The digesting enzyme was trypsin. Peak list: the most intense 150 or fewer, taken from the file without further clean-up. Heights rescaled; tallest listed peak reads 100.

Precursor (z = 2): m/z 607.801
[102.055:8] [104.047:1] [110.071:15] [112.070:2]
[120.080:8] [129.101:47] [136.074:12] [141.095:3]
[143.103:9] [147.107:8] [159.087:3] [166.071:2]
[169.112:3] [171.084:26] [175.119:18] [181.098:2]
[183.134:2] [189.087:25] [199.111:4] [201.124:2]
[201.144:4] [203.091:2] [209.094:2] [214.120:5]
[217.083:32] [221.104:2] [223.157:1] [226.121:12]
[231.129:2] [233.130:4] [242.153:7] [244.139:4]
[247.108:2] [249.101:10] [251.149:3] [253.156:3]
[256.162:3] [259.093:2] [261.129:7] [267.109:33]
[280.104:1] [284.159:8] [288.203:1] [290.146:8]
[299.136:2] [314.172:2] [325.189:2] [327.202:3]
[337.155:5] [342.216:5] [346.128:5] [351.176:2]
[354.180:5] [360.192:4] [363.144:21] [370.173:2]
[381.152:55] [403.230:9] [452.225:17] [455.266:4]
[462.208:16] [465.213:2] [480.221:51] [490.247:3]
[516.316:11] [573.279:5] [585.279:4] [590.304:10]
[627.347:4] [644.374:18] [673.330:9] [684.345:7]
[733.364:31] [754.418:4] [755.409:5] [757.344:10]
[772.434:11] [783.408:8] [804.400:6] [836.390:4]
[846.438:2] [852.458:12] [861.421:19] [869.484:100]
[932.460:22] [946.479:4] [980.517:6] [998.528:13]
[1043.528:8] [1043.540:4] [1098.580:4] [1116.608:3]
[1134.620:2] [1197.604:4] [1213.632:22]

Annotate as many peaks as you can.
- y1, 175.119
- y2, 290.146
- y3, 403.230
- y4, 516.316
- y5, 644.374
- y6, 772.434
- y7, 869.484
- y8, 998.528
- b2, 217.083
- b3, 346.128
- y5-17, 627.347
- y6-18, 754.418
- y6-17, 755.409
- y7-17, 852.458
- y8-18, 980.517
- a2, 189.087
- PQQ internal, 354.180
- immonium E, 102.055

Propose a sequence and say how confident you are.
  SEEPQQLIDR [99%]

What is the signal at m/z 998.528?
That peak, m/z 998.528, is y8: the last 8 residues (EPQQLIDR), charge 1+.